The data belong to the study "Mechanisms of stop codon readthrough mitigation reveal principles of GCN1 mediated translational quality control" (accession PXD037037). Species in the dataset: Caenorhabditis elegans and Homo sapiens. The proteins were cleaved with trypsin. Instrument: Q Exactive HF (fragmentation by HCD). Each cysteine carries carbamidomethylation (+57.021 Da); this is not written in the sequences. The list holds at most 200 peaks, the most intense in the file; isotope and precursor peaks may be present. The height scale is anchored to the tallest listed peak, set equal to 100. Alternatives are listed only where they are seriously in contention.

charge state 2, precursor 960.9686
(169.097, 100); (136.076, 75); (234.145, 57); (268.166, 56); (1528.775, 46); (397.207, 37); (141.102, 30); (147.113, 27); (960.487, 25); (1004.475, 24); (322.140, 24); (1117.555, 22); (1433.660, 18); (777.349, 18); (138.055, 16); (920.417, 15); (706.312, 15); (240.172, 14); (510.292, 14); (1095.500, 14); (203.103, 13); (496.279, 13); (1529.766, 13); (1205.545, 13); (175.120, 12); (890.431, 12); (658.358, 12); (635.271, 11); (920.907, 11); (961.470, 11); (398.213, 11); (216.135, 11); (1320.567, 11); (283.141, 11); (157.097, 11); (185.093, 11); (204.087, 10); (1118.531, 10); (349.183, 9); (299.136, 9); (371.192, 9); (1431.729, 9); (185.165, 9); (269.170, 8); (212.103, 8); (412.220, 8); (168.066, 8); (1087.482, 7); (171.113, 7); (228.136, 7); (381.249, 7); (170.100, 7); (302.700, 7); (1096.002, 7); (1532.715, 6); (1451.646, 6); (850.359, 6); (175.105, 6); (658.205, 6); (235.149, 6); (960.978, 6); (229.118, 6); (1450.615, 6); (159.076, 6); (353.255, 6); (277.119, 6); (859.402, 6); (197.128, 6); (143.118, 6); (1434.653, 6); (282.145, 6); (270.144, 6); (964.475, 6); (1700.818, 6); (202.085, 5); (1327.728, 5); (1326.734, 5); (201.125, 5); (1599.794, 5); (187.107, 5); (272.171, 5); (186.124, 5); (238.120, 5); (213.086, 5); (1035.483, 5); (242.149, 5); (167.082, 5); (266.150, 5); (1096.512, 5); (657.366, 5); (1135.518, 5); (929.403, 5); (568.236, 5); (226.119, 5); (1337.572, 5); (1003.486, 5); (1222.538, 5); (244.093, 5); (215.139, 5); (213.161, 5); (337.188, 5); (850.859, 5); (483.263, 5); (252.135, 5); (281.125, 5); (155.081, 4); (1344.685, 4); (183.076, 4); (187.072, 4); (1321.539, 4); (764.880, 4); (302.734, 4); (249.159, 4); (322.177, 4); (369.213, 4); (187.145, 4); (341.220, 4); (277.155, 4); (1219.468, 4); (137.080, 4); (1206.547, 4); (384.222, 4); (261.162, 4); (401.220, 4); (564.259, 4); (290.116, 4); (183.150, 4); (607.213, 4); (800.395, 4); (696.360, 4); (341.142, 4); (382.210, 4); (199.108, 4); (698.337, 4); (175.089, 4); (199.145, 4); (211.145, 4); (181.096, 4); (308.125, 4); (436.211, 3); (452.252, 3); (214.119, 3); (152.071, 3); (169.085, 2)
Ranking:
  SAYAPSNLLNLAAGNDSSR: 90%
Mods: none
Molecular formula: C80H129N25O30
Calculated mass: 1919.9337 Da
Explained intensity: 25%
Backbone bonds with an ion: 13 of 18
Protein's organism: Caenorhabditis elegans
Neutral mass: 1919.923 Da
Order taken from the database: S1-A2, N7-L8, G14-D16
Labelled peaks: 136.076 imm(Y) | 137.080 imm(Y) isotope | 159.076 b2 | 175.120 y1 | 281.125 int. PSN-H2O | 299.136 int. PSN | 322.140 b3 | 341.220 int. NLL | 349.183 y3 | 412.220 int. PSNL | 635.271 y6 | 706.312 y7 | 764.880 y15^2 | 777.349 y8 | 890.431 y9 | 960.978 p^2 | 1004.475 y10 | 1117.555 y11 | 1344.685 y13 | 1431.729 y14 | 1528.775 y15 | 1529.766 y15 isotope | 1599.794 y16